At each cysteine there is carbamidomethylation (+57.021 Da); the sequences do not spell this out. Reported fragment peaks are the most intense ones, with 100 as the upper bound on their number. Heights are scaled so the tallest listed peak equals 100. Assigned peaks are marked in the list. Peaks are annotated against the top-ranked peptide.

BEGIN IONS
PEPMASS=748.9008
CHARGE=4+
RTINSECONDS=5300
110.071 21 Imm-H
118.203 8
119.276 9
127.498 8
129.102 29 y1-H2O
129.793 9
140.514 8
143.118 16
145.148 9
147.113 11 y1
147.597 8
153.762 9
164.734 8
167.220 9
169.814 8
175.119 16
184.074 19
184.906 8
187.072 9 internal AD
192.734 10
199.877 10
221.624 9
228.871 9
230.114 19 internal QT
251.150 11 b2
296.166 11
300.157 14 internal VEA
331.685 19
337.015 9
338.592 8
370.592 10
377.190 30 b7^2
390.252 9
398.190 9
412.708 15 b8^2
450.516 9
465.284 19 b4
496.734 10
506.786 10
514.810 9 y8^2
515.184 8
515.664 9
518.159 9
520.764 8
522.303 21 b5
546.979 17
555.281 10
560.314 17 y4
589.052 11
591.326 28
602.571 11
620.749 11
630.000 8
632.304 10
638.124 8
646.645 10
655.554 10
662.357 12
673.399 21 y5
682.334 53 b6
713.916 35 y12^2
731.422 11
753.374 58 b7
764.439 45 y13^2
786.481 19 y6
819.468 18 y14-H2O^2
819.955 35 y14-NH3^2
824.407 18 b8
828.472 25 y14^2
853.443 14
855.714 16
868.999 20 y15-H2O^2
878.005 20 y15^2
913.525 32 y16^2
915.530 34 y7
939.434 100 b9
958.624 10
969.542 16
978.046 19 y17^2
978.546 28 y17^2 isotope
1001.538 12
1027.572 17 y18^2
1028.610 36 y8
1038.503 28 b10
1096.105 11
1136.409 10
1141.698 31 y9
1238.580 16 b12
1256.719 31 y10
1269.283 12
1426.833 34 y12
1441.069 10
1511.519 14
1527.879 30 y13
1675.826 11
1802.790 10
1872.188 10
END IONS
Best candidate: HITLGCAADVEAVQTGLDLLEILRQEK
Probability: 99%
Lower-ranked matches: none
Modified residues: only the fixed ones | Chemical formula: C129H218N36O43S | Calculated mass: 2991.5699 Da | Precursor error: +1.4 ppm | Cleavages seen: 21 of 26 | Protein match: 2',3'-cyclic-nucleotide 3'-phosphodiesterase (CNP, P09543) | Protein positions: 330-356 | Organism: Homo sapiens | Precursor neutral mass: 2991.574 Da

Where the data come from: Sampled organism(s): Homo sapiens. Recorded for this sample: clinical group: histologically normal; time: adult; material: frontal cortex; extract: basic reversed-phase peptide fractionation; method: basic reversed-phase fractionation, LTQ Orbitrap Elite; fraction: 11. Fragmentation mode: HCD.